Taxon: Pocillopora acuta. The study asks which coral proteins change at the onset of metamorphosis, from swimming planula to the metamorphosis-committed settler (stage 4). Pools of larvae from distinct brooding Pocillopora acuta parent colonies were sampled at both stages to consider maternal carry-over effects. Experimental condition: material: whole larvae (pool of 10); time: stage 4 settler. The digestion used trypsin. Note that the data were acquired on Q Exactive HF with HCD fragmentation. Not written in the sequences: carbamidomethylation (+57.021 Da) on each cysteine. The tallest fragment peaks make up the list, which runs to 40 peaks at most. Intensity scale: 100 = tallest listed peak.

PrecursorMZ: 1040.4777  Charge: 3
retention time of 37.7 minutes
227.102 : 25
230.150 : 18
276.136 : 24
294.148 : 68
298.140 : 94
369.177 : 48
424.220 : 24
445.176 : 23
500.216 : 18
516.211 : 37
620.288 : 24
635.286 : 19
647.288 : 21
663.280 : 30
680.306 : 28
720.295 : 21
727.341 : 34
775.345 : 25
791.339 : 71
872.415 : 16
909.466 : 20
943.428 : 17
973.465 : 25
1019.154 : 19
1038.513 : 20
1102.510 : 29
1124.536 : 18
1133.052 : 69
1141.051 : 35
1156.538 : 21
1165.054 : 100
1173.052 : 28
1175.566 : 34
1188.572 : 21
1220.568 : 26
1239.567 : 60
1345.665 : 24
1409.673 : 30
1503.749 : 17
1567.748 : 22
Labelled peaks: 294.15 -> y2 +M(+15.99)K, 872.42 -> y7, 973.47 -> y8 +T, 1102.51 -> y9 +E, 1239.57 -> y10 +H, 620.29 -> y10²⁺, 1409.67 -> y12 +GI, 1567.75 -> y14 +SA, 1165.05 -> y21²⁺, 298.14 -> b3 +APE, 369.18 -> b4 +A, 516.21 -> b5 +M(+15.99), 663.28 -> b6 +F, 791.34 -> b7 +Q, 230.15 -> y2-CH4SO, 276.14 -> y2-H2O, 909.47 -> y8-CH4SO, 1038.51 -> y9-CH4SO, 1175.57 -> y10-CH4SO, 1345.67 -> y12-CH4SO, 1503.75 -> y14-CH4SO, 1133.05 -> y21-CH4SO²⁺, 1156.54 -> y21-NH3²⁺, 1220.57 -> y22-NH3²⁺, 727.34 -> b7-CH4SO, 635.29 -> a6, 227.10 -> internal PE, 445.18 -> internal PEAM(+15.99)
Peptide: APEAM(+15.99)FQPSFLGMESAGIHETTYNSIM(+15.99)K
Confidence in the match: tentative
Runners-up: APEAMFQPSFLGM(+15.99)ESAGIHETTYNSIM(+15.99)K [doubtful]
Precursor neutral mass: 3118.411 Da